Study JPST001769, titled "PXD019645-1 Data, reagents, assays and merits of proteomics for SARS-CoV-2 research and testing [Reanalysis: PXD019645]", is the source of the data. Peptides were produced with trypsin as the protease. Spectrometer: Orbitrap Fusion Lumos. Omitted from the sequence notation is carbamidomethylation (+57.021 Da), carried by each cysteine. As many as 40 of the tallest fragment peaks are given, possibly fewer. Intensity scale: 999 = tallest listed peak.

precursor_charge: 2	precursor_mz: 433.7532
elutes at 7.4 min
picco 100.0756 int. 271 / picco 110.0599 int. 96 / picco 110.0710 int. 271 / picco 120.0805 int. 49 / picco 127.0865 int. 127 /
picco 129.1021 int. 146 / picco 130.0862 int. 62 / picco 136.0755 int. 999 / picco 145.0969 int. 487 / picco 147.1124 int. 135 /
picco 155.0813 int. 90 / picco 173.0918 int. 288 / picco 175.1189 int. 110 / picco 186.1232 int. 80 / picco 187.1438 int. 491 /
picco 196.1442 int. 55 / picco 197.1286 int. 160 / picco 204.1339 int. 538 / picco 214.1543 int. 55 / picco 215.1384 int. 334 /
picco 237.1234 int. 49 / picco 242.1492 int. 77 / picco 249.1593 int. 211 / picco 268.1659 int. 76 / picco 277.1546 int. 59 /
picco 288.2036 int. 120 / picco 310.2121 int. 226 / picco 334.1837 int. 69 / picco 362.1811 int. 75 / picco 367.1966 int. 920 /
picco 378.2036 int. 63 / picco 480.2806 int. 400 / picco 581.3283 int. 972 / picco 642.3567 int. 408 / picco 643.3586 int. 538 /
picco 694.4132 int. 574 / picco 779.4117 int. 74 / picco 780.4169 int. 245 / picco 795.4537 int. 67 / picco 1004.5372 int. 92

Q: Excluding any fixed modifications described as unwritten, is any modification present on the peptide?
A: Modifications to report: none.

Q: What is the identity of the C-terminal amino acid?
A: Lysine, i.e. K.

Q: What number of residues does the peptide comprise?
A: Length: 8 residues.

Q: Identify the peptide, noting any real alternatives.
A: ATITLYGK
P(correct): 99%

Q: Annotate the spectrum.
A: 129.1021 is y1-H2O+, 130.0862 is y1-NH3+, 136.0755 is imm Y, 145.0969 is a2+, 147.1124 is y1+, 155.0813 is b2-H2O+, 173.0918 is b2+, 186.1232 is y2-H2O+, 187.1438 is TI-CO internal, 197.1286 is TI-H2O internal, 204.1339 is y2+, 215.1384 is TI internal, 249.1593 is LY-CO internal, 268.1659 is b3-H2O+, 277.1546 is LY internal, 367.1966 is y3+, 378.2036 is TLY internal, 480.2806 is y4+, 581.3283 is y5+, 694.4132 is y6+, 795.4537 is y7+

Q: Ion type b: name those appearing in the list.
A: b2.

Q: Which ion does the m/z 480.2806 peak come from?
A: The ion at m/z 480.2806 is y4+, corresponding to the last 4 residues (LYGK), charge 1+.

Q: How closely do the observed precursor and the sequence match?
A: The error is +1.1 ppm, given a calculated m/z of 433.7527.

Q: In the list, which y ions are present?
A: y1, y2, y3, y4, y5, y6 and y7.